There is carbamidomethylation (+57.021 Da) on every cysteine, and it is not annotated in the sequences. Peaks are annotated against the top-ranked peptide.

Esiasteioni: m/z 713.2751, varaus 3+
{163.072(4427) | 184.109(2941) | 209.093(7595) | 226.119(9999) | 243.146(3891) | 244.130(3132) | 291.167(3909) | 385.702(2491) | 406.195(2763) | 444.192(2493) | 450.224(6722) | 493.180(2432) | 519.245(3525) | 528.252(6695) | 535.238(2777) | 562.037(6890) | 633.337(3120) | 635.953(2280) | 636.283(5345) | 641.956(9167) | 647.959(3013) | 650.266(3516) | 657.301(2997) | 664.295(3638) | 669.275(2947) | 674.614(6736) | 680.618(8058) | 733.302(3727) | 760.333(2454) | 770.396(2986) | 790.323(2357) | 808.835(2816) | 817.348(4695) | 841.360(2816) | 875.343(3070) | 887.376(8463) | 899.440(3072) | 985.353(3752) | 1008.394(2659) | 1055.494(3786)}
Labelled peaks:
- y_2 +SG, 163.072
- y_3 +K, 291.167
- y_4 +D, 406.195
- y_5 +E, 535.238
- y_6 +D, 650.266
- y_9 +PGT(ph), 985.353
- y_9++, 493.180
- b_2 +NK, 243.146
- b_5 +KFD, 633.337
- b_6 +H, 770.396
- b_6++, 385.702
- b_7 +E, 899.440
- b_7++, 450.224
- y_7-H3PO4, 733.302
- y_8-H3PO4, 790.323
- y_9-H3PO4, 887.376
- y_9-H3PO4++, 444.192
- b_2-NH3, 226.119
- b_9-H3PO4, 1055.494
- b_9-H3PO4++, 528.252
- b_15-H3PO4++, 875.343
- precursor-H3PO4+++, 680.618
- internal-DK, 244.130
Proposed peptide: NKKFDHESS(ph)PGT(ph)DEDKSG
P(correct): 80%
Runners-up: NKKFDHES(ph)SPGT(ph)DEDKSG (prob. 20%)

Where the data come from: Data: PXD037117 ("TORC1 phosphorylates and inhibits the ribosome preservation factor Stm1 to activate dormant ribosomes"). The study's record names Saccharomyces cerevisiae and Homo sapiens. The sample: extract: phosphopeptides (Fe(III)-IMAC enrichment). Instrument used: Orbitrap Fusion Lumos.